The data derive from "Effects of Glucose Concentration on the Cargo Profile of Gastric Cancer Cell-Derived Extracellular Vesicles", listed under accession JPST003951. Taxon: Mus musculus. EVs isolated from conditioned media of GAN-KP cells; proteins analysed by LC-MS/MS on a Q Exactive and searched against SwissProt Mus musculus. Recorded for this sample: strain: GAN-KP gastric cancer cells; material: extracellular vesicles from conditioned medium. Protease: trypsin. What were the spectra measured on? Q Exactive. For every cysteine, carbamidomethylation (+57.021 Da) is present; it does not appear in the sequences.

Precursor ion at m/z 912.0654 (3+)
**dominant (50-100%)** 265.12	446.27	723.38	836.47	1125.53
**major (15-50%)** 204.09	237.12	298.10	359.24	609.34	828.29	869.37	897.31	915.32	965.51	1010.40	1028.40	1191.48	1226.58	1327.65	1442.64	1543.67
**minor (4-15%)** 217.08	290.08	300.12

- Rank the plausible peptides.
  CHCNQQSLYTDTTCEINYSAIR
Reliability: very high, 99%

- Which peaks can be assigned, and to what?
  y(9) 1125.53
y(6) 723.38
y(4) 446.27
y(7) 836.47
internal-YT 265.12
y(10) 1226.58
b(8) 1028.40
b(2) 298.10
b(8)-H2O 1010.40
y(8) 965.51
b(6) 828.29
y(11) 1327.65
y(5) 609.34
b(9) 1191.48
y(12) 1442.64
b(7)-H2O 897.31
b(7) 915.32
y(3) 359.24
internal-YT-CO 237.12
internal-CE 290.08
internal-TD 217.08

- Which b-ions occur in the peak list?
  b2, b6, b7, b8 and b9.